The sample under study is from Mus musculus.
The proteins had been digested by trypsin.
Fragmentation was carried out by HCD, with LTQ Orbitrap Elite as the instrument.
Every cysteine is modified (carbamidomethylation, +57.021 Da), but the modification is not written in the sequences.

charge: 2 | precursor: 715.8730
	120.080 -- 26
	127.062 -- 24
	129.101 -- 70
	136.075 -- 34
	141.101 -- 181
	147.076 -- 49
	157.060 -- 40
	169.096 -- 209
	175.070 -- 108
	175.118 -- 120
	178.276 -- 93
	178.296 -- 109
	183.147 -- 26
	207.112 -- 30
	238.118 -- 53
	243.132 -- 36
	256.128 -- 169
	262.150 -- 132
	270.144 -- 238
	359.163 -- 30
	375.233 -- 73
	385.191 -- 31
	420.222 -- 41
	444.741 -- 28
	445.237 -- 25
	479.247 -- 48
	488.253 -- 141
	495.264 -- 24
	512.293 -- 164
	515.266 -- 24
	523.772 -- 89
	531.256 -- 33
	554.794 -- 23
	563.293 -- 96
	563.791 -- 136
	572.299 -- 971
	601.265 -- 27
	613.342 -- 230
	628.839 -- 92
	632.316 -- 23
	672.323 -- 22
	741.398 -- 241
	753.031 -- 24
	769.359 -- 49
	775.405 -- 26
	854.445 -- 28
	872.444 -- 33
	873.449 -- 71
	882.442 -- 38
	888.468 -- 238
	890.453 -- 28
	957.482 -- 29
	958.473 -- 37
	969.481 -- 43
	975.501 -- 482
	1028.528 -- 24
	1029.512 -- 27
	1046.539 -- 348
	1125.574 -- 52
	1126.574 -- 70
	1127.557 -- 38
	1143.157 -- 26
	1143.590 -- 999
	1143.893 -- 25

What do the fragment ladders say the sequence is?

The neutral mass is 1429.731 Da for the 2+ precursor at m/z 715.8730.

Beginning at water plus a proton (19.018), read the y ions from the C-terminus:
y1 175.118: +156.100 = R
y2 262.150: +87.032 = S
y3 375.233: +113.083 = L/I
y4 512.293: +137.060 = H
y5 613.342: +101.049 = T
y6 741.398: +128.056 = Q
y7 888.468: +147.070 = F
y8 975.501: +87.033 = S
y9 1046.539: +71.038 = A
y10 1143.590: +97.051 = P
Beyond the last y ion, up to the whole peptide (MH+): 287.15 = a gap, perhaps M + R

That gives [gap 287.15]PASFQTHLSR; these steps do not settle the rest. I and L are not distinguished.

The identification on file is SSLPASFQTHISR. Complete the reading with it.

SSL weighs 287.148, for the gap of 287.15.
Calculated mass 1429.731 Da; observed 1429.731 Da.

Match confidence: very high
Fragment matches:
y1 +R	175.118
y2 +S	262.150
y3 +I	375.233
y4 +H	512.293
y5 +T	613.342
y6 +Q	741.398
y7 +F	888.468
y7^2	444.741
y8 +S	975.501
y8^2	488.253
y9 +A	1046.539
y9^2	523.772
y10 +P	1143.590
y10^2	572.299
y11^2 +L	628.839
b2 +SS	175.070
y4-NH3	495.264
y8-H2O	957.482
y8-NH3	958.473
y8-H2O^2	479.247
y9-H2O	1028.528
y9-NH3	1029.512
y9-NH3^2	515.266
y10-H2O	1125.574
y10-NH3	1126.574
y10-H2O^2	563.293
y10-NH3^2	563.791
b2-H2O	157.060
b3-H2O	270.144
a2	147.076
PA-CO internal	141.101
PA internal	169.096
PAS-H2O internal	238.118
PAS internal	256.128
PASFQ internal	531.256
imm(F)	120.080